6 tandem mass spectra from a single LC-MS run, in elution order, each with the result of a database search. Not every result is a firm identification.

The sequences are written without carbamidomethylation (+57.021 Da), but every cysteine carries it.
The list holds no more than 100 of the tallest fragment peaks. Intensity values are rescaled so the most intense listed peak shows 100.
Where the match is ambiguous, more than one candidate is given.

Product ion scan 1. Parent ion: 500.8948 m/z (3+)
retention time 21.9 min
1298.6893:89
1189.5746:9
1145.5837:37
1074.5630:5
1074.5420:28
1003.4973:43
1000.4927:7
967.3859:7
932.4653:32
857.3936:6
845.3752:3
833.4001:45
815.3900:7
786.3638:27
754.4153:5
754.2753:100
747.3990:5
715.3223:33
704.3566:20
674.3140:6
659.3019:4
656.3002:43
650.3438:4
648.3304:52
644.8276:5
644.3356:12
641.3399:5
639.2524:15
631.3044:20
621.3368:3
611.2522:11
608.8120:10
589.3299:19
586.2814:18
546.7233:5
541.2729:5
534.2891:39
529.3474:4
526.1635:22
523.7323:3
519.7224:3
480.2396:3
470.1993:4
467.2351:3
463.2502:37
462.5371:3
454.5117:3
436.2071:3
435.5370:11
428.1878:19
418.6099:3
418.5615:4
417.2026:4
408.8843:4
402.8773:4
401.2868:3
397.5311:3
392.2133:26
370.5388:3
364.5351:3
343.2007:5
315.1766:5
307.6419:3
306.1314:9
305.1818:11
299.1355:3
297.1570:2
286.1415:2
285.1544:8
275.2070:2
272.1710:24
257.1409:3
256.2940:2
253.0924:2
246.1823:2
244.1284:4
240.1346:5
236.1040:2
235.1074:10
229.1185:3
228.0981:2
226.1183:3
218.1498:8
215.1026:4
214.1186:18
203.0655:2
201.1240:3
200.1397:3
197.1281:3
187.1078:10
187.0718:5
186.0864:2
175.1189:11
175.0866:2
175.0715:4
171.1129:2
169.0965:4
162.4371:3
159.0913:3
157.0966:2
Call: S[Phospho]RSDIDVNAASSAK
Conf.: low
Alternative assignments: SRS[Phospho]DIDVNAASSAK (low)
Same sequence; the site is what is uncertain.
Assignments (top candidate):
mz,ion
754.2753,b6
648.3304,y7
656.3002,b6-H3PO4
534.2891,y6
463.2502,y5
392.2133,y4
526.1635,b4
631.3044,y7-NH3
428.1878,b4-H3PO4
639.2524,b5
305.1818,y3
611.2522,a5
285.1544,internal-VNA
218.1498,y2
967.3859,b8
541.2729,b5-H3PO4
546.7233,b10-NH3 2+
747.3990,y8
201.1240,y2-NH3
200.1397,y2-H2O

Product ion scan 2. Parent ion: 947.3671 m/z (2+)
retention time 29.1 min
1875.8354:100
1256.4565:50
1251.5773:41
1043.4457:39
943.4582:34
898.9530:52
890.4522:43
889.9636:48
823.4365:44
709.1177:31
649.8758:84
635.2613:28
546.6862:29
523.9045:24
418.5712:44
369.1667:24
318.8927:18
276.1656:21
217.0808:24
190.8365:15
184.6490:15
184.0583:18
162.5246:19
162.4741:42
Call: ESSESTNTT[Phospho]IEDEDTR
Conf.: very low
Alternative assignments: ESSESTNT[Phospho]TIEDEDTR (very low); ESSES[Phospho]TNTTIEDEDTR (very low); ESSEST[Phospho]NTTIEDEDTR (very low)
Same sequence; the site is what is uncertain.
Assignments (top candidate):
mz,ion
1256.4565,y10-NH3
635.2613,y5
217.0808,b2
276.1656,y2

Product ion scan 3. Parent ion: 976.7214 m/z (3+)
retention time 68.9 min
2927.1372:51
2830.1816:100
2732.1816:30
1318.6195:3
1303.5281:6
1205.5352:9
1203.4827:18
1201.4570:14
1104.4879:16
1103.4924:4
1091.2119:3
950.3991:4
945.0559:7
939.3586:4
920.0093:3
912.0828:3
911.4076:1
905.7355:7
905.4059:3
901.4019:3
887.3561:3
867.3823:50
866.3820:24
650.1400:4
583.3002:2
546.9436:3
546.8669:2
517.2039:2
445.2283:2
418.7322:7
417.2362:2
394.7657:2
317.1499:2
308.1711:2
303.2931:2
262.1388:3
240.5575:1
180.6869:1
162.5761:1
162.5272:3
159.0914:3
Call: IGHHSTSDDS[Phospho]SAYRS[Phospho]VDEVNYWDK
Conf.: very low
Alternative assignments: IGHHSTSDDSS[Phospho]AYRS[Phospho]VDEVNYWDK (very low); IGHHSTSDDS[Phospho]S[Phospho]AYRSVDEVNYWDK (very low)
Same sequence; the site is what is uncertain.
Assignments (top candidate):
mz,ion
950.3991,b9
939.3586,b17-H3PO4 2+
159.0914,W immonium
262.1388,y2
308.1711,b3
445.2283,b4
417.2362,a4

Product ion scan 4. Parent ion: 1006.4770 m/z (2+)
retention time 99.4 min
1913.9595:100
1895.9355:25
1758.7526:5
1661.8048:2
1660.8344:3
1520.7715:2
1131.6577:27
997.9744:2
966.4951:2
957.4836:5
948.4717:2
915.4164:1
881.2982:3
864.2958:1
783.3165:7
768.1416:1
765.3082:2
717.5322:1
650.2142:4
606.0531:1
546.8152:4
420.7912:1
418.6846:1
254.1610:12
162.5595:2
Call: RPS[Phospho]ANCDPYAVTQALIR
Conf.: low
Assignments:
mz,ion
1131.6577,y10
254.1610,b2
783.3165,b7-H3PO4
957.4836,precursor-H3PO4 2+
881.2982,b7
1660.8344,y15-H3PO4
997.9744,precursor-NH3 2+
1520.7715,y13

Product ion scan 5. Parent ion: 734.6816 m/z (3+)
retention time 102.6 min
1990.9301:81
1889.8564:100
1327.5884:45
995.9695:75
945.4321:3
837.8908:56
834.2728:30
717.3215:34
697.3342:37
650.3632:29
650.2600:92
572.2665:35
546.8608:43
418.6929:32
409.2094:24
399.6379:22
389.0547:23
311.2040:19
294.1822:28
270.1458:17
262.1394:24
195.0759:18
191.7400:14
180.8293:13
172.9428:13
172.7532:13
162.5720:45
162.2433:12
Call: NPTSQQIQRPSFMDYFDK
Conf.: fairly high
Modified residues: none
Bonds covered: 7 of 17
Assignments:
mz,ion
1889.8564,y15
1990.9301,y16
995.9695,y16 2+
837.8908,y13 2+
572.2665,y4
717.3215,y11 2+
409.2094,y3
262.1394,y2
195.0759,b2-NH3
945.4321,y15 2+

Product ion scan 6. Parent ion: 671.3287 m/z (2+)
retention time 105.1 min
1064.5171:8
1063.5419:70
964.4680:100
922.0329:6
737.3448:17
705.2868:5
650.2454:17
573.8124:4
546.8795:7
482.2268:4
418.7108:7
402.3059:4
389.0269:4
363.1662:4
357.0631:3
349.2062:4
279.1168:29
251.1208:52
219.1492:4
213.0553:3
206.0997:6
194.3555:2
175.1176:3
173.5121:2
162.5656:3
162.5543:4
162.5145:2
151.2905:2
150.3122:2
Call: MFVGGLSWDTTK
Conf.: fairly high
Modified residues: none
Bonds covered: 4 of 11
Assignments:
mz,ion
964.4680,y9
1063.5419,y10
251.1208,a2
279.1168,b2
737.3448,y6
349.2062,y3

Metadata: The sample material stems from Carassius carassius. Sample details: material: brain; extract: phosphopeptides (TiO2 enrichment). The protease used was trypsin. These spectra were measured on Q Exactive.